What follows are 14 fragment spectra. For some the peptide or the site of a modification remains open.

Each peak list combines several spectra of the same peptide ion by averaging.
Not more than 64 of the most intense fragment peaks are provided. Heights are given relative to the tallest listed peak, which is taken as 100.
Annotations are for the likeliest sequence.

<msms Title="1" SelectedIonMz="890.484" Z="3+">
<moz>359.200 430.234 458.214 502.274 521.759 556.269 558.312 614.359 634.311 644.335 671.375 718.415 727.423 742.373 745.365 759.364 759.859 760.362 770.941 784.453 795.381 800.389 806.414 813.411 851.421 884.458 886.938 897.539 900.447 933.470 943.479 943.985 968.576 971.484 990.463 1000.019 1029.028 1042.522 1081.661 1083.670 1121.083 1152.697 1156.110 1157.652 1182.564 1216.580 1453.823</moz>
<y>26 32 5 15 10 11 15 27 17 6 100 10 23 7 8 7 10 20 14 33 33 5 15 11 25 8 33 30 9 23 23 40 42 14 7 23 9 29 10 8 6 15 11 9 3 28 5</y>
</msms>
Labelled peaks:
mz,ion
359.200,y_3 +SPR
430.234,y_4 +A
614.359,y_6 +LA
671.375,y_7 +G
784.453,y_8 +L
897.539,y_9 +L
968.576,y_10 +A
1081.661,y_11 +L
1152.697,y_12 +A
1453.823,y_15 +PGF
727.423,y_15^2+
770.941,y_16^2+ +S
742.373,b_7
813.411,b_8 +A
900.447,b_9 +S
971.484,b_10 +A
1042.522,b_11 +A
521.759,b_11^2+
1216.580,b_13 +SS
759.364,b_16^2+ +PGF
851.421,b_18^2+ +AL
886.938,b_19^2+ +A
943.479,b_20^2+ +L
1000.019,b_21^2+ +L
1156.110,b_25^2+
718.415,y_15-H2O^2+
556.269,b_12-H2O^2+
884.458,precursor-H2O^3+
458.214,int. EQSI
759.859,b_16^2+ isotope
943.985,b_20^2+ isotope
Peptide call: RGAEQSIASAASSPGFALALLGLAASPR
Probability: 0.99
Modified residues: none
Backbone bonds with an ion: 16 of 27

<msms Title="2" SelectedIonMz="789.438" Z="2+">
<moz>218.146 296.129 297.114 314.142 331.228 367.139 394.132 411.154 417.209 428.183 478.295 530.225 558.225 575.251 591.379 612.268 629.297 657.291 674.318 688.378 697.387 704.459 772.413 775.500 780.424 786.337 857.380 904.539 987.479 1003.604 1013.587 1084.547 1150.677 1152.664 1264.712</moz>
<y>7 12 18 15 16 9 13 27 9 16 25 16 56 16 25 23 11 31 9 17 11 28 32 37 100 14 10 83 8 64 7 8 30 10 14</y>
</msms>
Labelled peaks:
mz,ion
218.146,y_2 +AK
331.228,y_3 +L
478.295,y_4 +F
591.379,y_5 +L
704.459,y_6 +L
775.500,y_7 +A
904.539,y_8 +E
1003.604,y_9 +V
1150.677,y_10 +F
1264.712,y_11 +N
314.142,b_3 +QGQ
428.183,b_4 +N
575.251,b_5 +F
674.318,b_6 +V
987.479,b_9 +EAL
688.378,y_12-NH3^2+
296.129,b_3-H2O
297.114,b_3-NH3
411.154,b_4-NH3
558.225,b_5-NH3
657.291,b_6-NH3
786.337,b_7-NH3
857.380,b_8-NH3
780.424,precursor-H2O^2+
Peptide call: QGQNFVEALLFLAK
Probability: 0.99
Modified residues: none
Backbone bonds with an ion: 10 of 13

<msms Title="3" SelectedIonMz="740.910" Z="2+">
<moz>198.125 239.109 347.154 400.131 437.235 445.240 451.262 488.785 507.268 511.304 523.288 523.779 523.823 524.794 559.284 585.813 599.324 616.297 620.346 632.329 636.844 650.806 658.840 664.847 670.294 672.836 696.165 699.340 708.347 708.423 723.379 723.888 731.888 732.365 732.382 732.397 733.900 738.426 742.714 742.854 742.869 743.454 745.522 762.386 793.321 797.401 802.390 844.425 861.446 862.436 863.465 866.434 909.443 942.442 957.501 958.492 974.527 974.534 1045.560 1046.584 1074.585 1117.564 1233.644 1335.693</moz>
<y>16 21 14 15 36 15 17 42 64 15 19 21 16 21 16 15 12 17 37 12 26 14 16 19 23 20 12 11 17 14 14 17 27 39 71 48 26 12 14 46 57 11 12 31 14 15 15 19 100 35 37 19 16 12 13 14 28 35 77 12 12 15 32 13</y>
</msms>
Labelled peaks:
mz,ion
507.268,y_5
620.346,y_6 +I
599.324,b_5
762.386,b_6 +Y
861.446,b_7 +V
974.534,b_8 +I
1045.560,b_9 +A
523.288,b_9^2+
1233.644,b_11 +TS
844.425,b_7-NH3
957.501,b_8-NH3
658.840,b_12-H2O^2+
731.888,precursor-H2O^2+
732.397,precursor-NH3^2+
862.436,b_7 isotope
958.492,b_8-NH3 isotope
Peptide call: RVNQTYVIATSTK
Probability: 0.99
Modified residues: none
Backbone bonds with an ion: 6 of 12

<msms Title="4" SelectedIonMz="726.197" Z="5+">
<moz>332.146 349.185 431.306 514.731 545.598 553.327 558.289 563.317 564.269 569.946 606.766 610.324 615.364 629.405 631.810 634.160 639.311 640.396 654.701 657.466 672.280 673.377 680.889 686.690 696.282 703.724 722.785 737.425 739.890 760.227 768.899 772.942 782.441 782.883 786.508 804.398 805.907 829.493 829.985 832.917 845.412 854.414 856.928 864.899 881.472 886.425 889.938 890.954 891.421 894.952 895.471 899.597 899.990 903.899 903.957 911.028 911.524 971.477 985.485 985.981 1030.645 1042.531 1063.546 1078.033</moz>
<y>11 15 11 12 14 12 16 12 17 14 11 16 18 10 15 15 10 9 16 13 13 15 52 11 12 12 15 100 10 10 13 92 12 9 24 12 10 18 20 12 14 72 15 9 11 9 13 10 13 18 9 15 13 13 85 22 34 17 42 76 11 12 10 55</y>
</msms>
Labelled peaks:
mz,ion
431.306,y_3 +RKK
657.466,y_5 +IL
786.508,y_6 +E
899.597,y_7 +I
615.364,y_10^2+ +MAQ
680.889,y_11^2+ +M
737.425,y_12^2+ +L
772.942,y_13^2+ +A
829.493,y_14^2+ +I
553.327,y_14^3+
911.028,y_15^2+ +Y
739.890,b_14^2+
854.414,b_17^2+ +TAG
569.946,b_17^3+
903.957,b_18^2+ +V
985.485,b_19^2+ +Y
845.412,b_17-H2O^2+
894.952,b_18-H2O^2+
722.785,precursor-NH3^5+
829.985,y_14^2+ isotope
911.524,y_15^2+ isotope
985.981,b_19^2+ isotope
Peptide call: STRPEGDLGPLHAFTAGVYIALMMAQIEILRKK
Probability: 0.90
Modified residues: none
Backbone bonds with an ion: 12 of 32

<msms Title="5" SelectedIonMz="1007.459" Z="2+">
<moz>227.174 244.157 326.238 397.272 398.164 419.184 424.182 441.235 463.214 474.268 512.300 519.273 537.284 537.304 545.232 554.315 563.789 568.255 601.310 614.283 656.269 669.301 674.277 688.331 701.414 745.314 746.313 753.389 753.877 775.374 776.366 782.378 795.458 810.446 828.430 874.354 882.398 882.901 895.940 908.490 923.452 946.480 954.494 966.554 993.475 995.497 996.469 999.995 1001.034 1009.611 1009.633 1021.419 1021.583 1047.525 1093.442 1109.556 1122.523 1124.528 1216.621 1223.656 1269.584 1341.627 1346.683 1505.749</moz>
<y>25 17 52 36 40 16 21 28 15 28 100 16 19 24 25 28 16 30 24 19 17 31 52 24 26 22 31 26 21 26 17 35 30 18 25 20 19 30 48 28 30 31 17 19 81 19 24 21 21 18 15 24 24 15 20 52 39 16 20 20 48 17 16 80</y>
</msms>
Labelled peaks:
mz,ion
244.157,y_2 +PK
601.310,y_5 +LED
688.331,y_6 +S
775.374,y_7 +S
993.475,y_9 +AF
1122.523,y_10 +E
1269.584,y_11 +F
882.398,y_15^2+
398.164,b_3 +SYF
545.232,b_4 +F
674.277,b_5 +E
745.314,b_6 +A
1021.419,b_8 +FE
656.269,b_5-H2O
874.354,b_7-H2O
419.184,int. AFEA
424.182,int. FFE
776.366,y_7 isotope
882.901,y_15^2+ isotope
Peptide call: SYFFEAFEAFSSLEDPK
Probability: 0.99
Modified residues: none
Backbone bonds with an ion: 11 of 16

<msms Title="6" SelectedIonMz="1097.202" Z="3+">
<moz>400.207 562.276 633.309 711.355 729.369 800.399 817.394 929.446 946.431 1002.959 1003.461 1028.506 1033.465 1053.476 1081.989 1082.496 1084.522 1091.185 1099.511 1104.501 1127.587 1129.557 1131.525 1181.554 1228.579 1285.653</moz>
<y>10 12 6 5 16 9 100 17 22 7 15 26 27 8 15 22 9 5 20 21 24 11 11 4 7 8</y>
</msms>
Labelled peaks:
mz,ion
562.276,y_6
633.309,y_7 +A
817.394,y_9 +PS
946.431,y_10 +E
1033.465,y_11 +S
1104.501,y_12 +A
1002.959,y_21^2+
1053.476,y_22^2+ +T
1081.989,y_23^2+ +G
1131.525,y_24^2+ +V
400.207,b_4
729.369,b_7 +ETV
800.399,b_8 +A
929.446,b_9 +E
1028.506,b_10 +V
1127.587,b_11 +V
1285.653,b_13 +GT
711.355,b_7-H2O
1091.185,precursor-H2O^3+
1003.461,y_21^2+ isotope
1082.496,y_23^2+ isotope
Peptide call: TQAVETVAEVVGTGN[Deamidated]GSLQETLASEPSAN[Deamidated]GAATK
Probability: 0.85
Competing matches: TQAVETVAEVVGTGNGSLQ[Deamidated]ETLASEPSAN[Deamidated]GAATK (0.05)
The site of the modification is ambiguous.
Modified residues: deamidation on N15 and deamidation on N29
Backbone bonds with an ion: 14 of 33

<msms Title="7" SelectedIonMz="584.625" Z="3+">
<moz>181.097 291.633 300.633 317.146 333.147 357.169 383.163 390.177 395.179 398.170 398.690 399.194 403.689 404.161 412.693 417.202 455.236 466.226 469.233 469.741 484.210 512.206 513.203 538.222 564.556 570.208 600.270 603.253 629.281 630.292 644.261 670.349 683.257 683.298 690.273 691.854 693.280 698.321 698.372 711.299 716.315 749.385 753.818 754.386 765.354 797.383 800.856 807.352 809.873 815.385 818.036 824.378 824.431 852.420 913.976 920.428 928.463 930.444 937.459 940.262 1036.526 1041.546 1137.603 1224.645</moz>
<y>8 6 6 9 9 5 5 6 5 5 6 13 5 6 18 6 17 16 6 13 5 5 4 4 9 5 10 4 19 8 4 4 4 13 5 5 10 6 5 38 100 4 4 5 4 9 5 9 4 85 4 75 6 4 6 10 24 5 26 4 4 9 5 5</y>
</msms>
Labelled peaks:
mz,ion
466.226,y_4
629.281,y_5 +Y
716.315,y_6 +S
815.385,y_7 +V
928.463,y_8 +L
1041.546,y_9 +L
383.163,b_4
512.206,b_5 +E
711.299,b_7 +AQ
824.378,b_8 +L
412.693,b_8^2+
937.459,b_9 +L
469.233,b_9^2+
1036.526,b_10 +V
399.194,y_7-H2O^2+
693.280,b_7-H2O
807.352,b_8-NH3
403.689,b_8-H2O^2+
920.428,b_9-NH3
484.210,a_5
683.298,a_7
398.170,int. SYF
630.292,y_5 isotope
Peptide call: STGHEAQLLVSYFGDK
Probability: 0.99
Modified residues: none
Backbone bonds with an ion: 8 of 15

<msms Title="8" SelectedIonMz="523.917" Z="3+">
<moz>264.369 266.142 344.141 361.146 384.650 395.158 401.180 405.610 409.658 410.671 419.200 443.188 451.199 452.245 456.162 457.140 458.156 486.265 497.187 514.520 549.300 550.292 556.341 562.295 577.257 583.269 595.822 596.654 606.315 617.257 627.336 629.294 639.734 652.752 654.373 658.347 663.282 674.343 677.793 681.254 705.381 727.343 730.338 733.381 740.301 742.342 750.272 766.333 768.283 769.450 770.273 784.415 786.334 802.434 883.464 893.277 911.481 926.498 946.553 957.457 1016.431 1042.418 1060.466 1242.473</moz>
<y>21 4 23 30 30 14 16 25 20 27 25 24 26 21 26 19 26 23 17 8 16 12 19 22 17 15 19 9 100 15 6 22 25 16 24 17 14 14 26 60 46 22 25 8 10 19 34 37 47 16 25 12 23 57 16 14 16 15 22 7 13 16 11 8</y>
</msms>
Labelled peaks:
mz,ion
452.245,y_4
549.300,y_5 +P
606.315,y_6 +G
705.381,y_7 +V
802.434,y_8 +P
419.200,b_3 +RFD
681.254,b_5 +M[Oxidation]D
768.283,b_6 +S
384.650,b_6^2+
266.142,y_5-H2O^2+
784.415,y_8-H2O
401.180,b_3-H2O
617.257,b_5-CH4SO
750.272,b_6-H2O
740.301,a_6
Peptide call: RFDM[Oxidation]DSPVGPFGTK
Probability: 0.99
Modified residues: oxidation on M4
Backbone bonds with an ion: 7 of 13

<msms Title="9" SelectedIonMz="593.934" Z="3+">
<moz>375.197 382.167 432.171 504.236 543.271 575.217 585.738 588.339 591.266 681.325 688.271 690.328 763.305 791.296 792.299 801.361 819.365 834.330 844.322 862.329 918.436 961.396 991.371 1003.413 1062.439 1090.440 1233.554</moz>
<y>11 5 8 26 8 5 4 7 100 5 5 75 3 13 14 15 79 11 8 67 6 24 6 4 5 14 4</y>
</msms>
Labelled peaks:
mz,ion
375.197,y_3 +EAR
504.236,y_4 +E
591.266,y_5 +S
690.328,y_6 +V
819.365,y_7 +E
918.436,y_8 +V
1233.554,y_11 +DEA
681.325,y_12^2+ +K
791.296,b_7
862.329,b_8 +A
961.396,b_9 +V
1090.440,b_10 +E
801.361,y_7-H2O
844.322,b_8-H2O
763.305,a_7
834.330,a_8
1062.439,a_10
Peptide call: SSDEKDEAVEVSEEAR
Probability: 0.99
Modified residues: none
Backbone bonds with an ion: 9 of 15

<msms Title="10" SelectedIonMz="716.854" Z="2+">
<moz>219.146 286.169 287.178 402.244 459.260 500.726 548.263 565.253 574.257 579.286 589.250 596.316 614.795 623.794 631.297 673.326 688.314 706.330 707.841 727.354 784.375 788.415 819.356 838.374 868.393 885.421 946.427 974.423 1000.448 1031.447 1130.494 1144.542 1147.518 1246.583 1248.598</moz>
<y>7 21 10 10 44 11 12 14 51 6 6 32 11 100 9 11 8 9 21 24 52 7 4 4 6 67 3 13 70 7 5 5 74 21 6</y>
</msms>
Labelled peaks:
mz,ion
402.244,y_4
459.260,y_5 +G
596.316,y_6 +H
727.354,y_7 +M
784.375,y_8 +G
885.421,y_9 +T
1000.448,y_10 +D
500.726,y_10^2+
1147.518,y_11 +F
574.257,y_11^2+
1246.583,y_12 +V
623.794,y_12^2+
673.326,y_13^2+ +V
286.169,b_3 +SVV
548.263,b_5 +FD
706.330,b_7 +TG
974.423,b_9 +MH
1031.447,b_10 +G
579.286,y_6-NH3
868.393,y_9-NH3
1130.494,y_11-NH3
565.253,y_11-H2O^2+
631.297,b_6-H2O
688.314,b_7-H2O
819.356,b_8-H2O
946.427,a_9
707.841,precursor-H2O^2+
Peptide call: SVVFDTGMHGLGGR
Probability: 0.99
Modified residues: none
Backbone bonds with an ion: 10 of 13

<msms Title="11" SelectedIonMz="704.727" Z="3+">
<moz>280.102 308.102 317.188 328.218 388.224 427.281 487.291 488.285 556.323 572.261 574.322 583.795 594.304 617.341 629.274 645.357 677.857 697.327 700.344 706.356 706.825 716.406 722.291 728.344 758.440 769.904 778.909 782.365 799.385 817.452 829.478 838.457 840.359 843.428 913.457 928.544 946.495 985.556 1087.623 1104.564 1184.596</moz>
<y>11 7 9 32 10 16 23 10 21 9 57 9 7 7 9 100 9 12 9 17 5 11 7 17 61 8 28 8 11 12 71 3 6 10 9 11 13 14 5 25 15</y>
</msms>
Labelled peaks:
mz,ion
317.188,y_3 +AAR
388.224,y_4 +A
487.291,y_5 +V
574.322,y_6 +S
645.357,y_7 +A
758.440,y_8 +I
829.478,y_9 +A
928.544,y_10 +V
985.556,y_11 +G
778.909,y_17^2+
843.428,y_18^2+ +E
328.218,b_3 +TIL
427.281,b_4 +V
556.323,b_5 +E
1184.596,b_12
769.904,y_17-H2O^2+
572.261,int. PTTGNT
Peptide call: TILVEPTTGNTGVAIASVAAAR
Probability: 0.99
Modified residues: none
Backbone bonds with an ion: 12 of 21

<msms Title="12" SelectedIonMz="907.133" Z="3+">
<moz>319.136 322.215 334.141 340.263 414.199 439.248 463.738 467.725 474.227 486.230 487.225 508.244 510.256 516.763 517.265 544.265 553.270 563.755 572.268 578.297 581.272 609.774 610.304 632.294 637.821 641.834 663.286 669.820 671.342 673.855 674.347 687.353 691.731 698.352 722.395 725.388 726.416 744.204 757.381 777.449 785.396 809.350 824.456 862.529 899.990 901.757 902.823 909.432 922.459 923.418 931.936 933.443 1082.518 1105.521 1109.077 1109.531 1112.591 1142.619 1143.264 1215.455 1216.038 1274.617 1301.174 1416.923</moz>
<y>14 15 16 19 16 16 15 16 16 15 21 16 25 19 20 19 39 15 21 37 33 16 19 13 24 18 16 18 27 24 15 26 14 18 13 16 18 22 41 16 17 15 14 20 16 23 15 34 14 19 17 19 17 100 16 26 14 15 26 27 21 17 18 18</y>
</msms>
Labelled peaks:
mz,ion
578.297,y_5
1105.521,y_10
553.270,y_10^2+
673.855,y_12^2+ +QL
933.443,b_8
1274.617,b_11 +VEL
544.265,y_10-H2O^2+
486.230,b_4-H2O
487.225,b_4-NH3
414.199,int. GQVE
439.248,int. LPLD
674.347,y_12^2+ isotope
Peptide call: QVFEPFGQVELVQLPLDAMTGLC[Carbamidomethyl]K
Probability: 0.60

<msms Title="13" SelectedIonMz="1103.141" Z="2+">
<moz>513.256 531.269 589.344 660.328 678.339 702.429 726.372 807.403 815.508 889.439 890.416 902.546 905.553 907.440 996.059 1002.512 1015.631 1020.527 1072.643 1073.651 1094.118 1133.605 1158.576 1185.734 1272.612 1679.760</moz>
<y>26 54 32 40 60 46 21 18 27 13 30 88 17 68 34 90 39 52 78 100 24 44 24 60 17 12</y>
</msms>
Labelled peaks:
mz,ion
589.344,y_5
702.429,y_6 +I
815.508,y_7 +L
902.546,y_8 +S
1015.631,y_9 +I
1072.643,y_10 +G
1185.734,y_11 +L
996.059,y_18^2+
531.269,b_5
678.339,b_6 +F
907.440,b_8 +QT
1020.527,b_9 +I
1133.605,b_10 +L
513.256,b_5-H2O
660.328,b_6-H2O
889.439,b_8-H2O
890.416,b_8-NH3
1002.512,b_9-H2O
1094.118,precursor-H2O^2+
1073.651,y_10 isotope
Peptide call: TITSQFQTILGISLIEILSK
Probability: 0.99
Modified residues: none
Backbone bonds with an ion: 11 of 19

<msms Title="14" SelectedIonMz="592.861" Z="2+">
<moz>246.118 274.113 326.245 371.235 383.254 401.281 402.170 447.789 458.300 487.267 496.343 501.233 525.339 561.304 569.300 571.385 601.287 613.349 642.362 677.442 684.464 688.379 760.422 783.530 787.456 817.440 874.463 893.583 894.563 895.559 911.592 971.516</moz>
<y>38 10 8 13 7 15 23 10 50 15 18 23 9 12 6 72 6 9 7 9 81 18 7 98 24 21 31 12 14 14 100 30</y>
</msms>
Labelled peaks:
mz,ion
401.281,y_3 +ILR
458.300,y_4 +G
571.385,y_5 +L
684.464,y_6 +L
783.530,y_7 +V
911.592,y_8 +Q
274.113,b_2 +SW
402.170,b_3 +Q
501.233,b_4 +V
894.563,y_8-NH3
447.789,y_8-NH3^2+
246.118,a_2
383.254,int. VLLG
895.559,y_8-NH3 isotope
Peptide call: SWQVLLGILR
Probability: 0.99
Modified residues: none
Backbone bonds with an ion: 6 of 9

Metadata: Species of origin: Zea mays. Note that fragmentation was by CID.